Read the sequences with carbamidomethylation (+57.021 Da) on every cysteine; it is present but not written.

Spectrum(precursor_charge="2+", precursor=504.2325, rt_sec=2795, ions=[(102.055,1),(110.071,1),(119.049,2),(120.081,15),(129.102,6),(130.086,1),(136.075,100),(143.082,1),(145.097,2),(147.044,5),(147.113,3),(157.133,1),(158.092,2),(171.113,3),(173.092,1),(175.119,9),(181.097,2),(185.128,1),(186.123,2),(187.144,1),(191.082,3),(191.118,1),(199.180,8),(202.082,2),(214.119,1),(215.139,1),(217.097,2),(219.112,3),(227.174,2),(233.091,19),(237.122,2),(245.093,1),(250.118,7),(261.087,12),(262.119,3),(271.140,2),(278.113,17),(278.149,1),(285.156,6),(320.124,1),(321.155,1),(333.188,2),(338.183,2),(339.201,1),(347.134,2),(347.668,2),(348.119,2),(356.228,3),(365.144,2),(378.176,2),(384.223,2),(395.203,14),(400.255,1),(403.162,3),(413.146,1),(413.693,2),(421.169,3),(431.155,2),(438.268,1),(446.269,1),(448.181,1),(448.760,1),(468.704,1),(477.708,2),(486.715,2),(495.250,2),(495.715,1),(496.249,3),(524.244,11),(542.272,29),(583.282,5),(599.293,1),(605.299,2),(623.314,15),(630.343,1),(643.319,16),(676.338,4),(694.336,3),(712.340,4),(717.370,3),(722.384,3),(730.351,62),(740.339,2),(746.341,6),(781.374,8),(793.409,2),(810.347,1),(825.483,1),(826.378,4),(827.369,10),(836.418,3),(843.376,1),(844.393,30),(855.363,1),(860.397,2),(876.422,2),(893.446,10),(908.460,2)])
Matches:
1. YNSTFGYR (0.99)
Modified residues: none; Formula: C46H62N12O14; Share of listed intensity explained: 62%; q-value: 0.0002; Neutral mass: 1006.450 Da
Peak annotations: 136.075 (Imm-Y), 730.351 (y6), 844.393 (y7), 542.272 (y4), 278.113 (b2), 643.319 (y5), 120.081 (Imm-F), 395.203 (y3), 261.087 (b2-NH3), 827.369 (y7-NH3), 175.119 (y1), 250.118 (a2), 712.340 (y6-H2O), 826.378 (y7-H2O), 158.092 (y1-NH3), 378.176 (y3-NH3), 347.134 (b3-H2O), 348.119 (b3-NH3), 365.144 (b3), 338.183 (y2), 202.082 (int(NS)), 413.693 (y7-H2O++), 448.181 (b4-H2O), 495.715 (parent-NH3++), 321.155 (y2-NH3)
Apparently also in the isolation window: IGNVVGYER, 2+, precursor 503.77. Ions: 171.113 (b2), 285.156 (b3), 384.223 (b4), 524.244 (y4), 623.314 (y5), 722.384 (y6), 893.446 (y8)

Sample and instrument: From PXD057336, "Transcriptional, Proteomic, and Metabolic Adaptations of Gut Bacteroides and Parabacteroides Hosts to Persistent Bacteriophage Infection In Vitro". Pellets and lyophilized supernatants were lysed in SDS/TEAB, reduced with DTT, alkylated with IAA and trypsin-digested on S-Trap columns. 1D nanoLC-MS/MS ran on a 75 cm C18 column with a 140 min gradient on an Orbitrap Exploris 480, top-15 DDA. The protein sample was treated with trypsin for digestion. Note that the data were acquired on Orbitrap Exploris 480 with HCD fragmentation.